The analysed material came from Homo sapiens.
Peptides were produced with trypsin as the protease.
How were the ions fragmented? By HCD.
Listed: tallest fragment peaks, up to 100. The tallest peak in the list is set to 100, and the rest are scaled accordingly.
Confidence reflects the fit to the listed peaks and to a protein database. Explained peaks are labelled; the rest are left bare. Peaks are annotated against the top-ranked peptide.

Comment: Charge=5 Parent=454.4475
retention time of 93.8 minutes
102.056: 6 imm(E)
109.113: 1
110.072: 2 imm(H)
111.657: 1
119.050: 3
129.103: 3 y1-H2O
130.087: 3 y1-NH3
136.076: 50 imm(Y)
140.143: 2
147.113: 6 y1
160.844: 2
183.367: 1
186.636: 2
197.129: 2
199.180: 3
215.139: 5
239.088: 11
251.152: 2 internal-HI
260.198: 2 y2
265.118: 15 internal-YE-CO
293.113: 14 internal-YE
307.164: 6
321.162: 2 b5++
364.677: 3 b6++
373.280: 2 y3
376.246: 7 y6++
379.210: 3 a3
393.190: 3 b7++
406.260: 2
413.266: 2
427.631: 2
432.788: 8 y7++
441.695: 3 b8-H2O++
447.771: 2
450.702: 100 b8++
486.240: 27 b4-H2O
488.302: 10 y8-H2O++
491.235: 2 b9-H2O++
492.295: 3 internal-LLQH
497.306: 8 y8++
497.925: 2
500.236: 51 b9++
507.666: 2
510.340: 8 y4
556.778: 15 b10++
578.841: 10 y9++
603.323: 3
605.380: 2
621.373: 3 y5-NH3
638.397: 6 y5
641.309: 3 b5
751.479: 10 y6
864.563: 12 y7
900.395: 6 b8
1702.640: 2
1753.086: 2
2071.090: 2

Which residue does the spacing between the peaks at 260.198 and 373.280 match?
Gap 113.082: leucine or isoleucine (L/I), residue mass 113.084.

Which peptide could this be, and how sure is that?
YRSPHSGDVLYELLQHILK
ID confidence: 99%

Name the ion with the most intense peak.
m/z: 450.702 | Ion: b8++ | Description: the first 8 residues (YRSPHSGD), charge 2+

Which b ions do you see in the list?
b5, b6, b7, b8, b9 and b10.